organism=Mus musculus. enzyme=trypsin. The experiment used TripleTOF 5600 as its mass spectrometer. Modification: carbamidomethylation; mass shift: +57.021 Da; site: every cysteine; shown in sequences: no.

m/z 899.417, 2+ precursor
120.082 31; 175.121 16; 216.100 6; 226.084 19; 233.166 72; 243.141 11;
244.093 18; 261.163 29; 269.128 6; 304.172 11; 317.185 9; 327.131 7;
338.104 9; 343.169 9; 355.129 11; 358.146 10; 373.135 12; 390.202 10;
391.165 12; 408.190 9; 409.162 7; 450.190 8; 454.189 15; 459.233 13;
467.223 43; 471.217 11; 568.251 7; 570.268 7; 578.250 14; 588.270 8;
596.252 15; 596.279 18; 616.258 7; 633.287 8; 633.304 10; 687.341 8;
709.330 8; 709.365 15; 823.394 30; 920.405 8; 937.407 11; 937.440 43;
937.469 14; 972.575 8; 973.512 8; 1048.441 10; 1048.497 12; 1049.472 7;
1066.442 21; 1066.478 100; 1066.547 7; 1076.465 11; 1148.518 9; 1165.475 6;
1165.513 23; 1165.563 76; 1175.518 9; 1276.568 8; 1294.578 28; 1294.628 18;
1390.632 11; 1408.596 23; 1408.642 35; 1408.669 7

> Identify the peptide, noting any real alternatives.
FLENEVENNIEYER
Assignment confidence: confident

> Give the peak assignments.
120.08 -> imm. F; 175.12 -> y1; 216.10 -> internal EN-28; 226.08 -> internal EN-18; 233.17 -> a2; 244.09 -> internal EN; 261.16 -> b2; 373.14 -> internal ENE; 390.20 -> b3; 450.19 -> y3-17; 467.22 -> y3; 471.22 -> internal ENNI; 578.25 -> y4-18; 616.26 -> b5-17; 633.29 -> b5; 709.37 -> y5; 823.39 -> y6; 920.41 -> y7-17; 937.44 -> y7; 1049.47 -> y8-17; 1066.48 -> y8; 1148.52 -> y9-17; 1165.56 -> y9; 1276.57 -> y10-18; 1294.58 -> y10; 1390.63 -> y11-18; 1408.64 -> y11

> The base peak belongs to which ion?
Ion: y8. m/z: 1066.478. Corresponds to the last 8 residues (ENNIEYER), charge 1+.